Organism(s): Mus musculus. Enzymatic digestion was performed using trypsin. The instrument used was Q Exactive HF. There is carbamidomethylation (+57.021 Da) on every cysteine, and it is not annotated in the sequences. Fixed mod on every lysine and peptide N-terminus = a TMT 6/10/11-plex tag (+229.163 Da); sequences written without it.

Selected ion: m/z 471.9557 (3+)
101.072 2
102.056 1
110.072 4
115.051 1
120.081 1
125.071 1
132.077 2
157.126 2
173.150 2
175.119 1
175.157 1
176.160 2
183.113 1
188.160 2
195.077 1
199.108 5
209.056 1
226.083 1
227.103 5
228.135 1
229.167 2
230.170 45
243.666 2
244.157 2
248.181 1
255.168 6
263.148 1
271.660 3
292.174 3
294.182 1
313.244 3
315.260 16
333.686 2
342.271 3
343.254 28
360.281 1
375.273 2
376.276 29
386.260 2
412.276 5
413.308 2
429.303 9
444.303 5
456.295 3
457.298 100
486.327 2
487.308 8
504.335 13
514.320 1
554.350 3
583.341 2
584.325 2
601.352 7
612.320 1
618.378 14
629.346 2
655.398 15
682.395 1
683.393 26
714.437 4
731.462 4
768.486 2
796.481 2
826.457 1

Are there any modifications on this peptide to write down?
No, none to report.

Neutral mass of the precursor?
Neutral mass: 1412.845 Da; formula: (m/z − 1.00728) × 3.

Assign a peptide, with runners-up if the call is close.
- INPELNQK | firm

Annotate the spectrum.
101.072 -> Imm-Q, 102.056 -> Imm-E, 199.108 -> PE-CO internal, 227.103 -> PE internal, 228.135 -> LN internal, 230.170 -> cleaved tag, 244.157 -> y2-NH3++, 315.260 -> a1, 343.254 -> b1, 376.276 -> y1, 429.303 -> a2, 457.298 -> b2, 486.327 -> y2-H2O, 487.308 -> y2-NH3, 504.335 -> y2, 554.350 -> b3, 601.352 -> y3-NH3, 618.378 -> y3, 655.398 -> a4, 683.393 -> b4, 714.437 -> y4-NH3, 731.462 -> y4, 768.486 -> a5, 796.481 -> b5

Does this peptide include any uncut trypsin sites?
None were missed.